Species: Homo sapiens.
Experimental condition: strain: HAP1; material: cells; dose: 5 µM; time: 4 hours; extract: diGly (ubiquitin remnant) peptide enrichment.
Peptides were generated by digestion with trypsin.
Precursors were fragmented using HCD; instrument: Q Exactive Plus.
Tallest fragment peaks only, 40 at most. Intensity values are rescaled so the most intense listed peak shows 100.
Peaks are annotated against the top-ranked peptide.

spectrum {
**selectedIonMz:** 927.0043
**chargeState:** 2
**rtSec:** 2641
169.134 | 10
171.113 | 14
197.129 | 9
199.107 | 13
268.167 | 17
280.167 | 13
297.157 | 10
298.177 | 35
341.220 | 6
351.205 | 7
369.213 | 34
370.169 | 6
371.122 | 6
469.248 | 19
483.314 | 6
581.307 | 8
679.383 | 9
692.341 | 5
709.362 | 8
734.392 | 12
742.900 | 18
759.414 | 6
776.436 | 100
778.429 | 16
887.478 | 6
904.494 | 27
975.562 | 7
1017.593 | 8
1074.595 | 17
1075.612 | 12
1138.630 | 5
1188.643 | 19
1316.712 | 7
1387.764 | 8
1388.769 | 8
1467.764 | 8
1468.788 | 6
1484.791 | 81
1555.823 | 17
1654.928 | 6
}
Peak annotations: 169.13: internal-PV-CO, 171.11: a2, 197.13: internal-PV, 199.11: b2, 268.17: y2, 280.17: b3-H2O, 297.16: internal-PAQ, 298.18: b3, 341.22: a4, 351.21: b4-H2O, 369.21: b4, 469.25: y4, 581.31: internal-PAQNGI, 679.38: y6, 734.39: y14-NH3++, 742.90: y14++, 759.41: y7-NH3, 776.44: y7, 778.43: y15++, 887.48: y8-NH3, 904.49: y8, 1017.59: y9, 1074.60: y10, 1188.64: y11, 1316.71: y12, 1467.76: y14-NH3, 1484.79: y14, 1555.82: y15
Rank 1: TPVAPAQNGIQPPISNSR[+6.0201]
Confidence in the match: 99%
PTMs: a heavy SILAC label on R18 | Calculated mass: 1851.9898 Da | Mass error: +2.3 ppm | Bonds covered: 12 of 17 | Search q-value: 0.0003 | Protein match: Tubulin--tyrosine ligase (TTL, Q8NG68) | Position in protein: 107-124 | Precursor neutral mass: 1851.994 Da | Residues the ladder does not order: T1-P2, P5-A6, P13-I14, S15-N16, S17-R18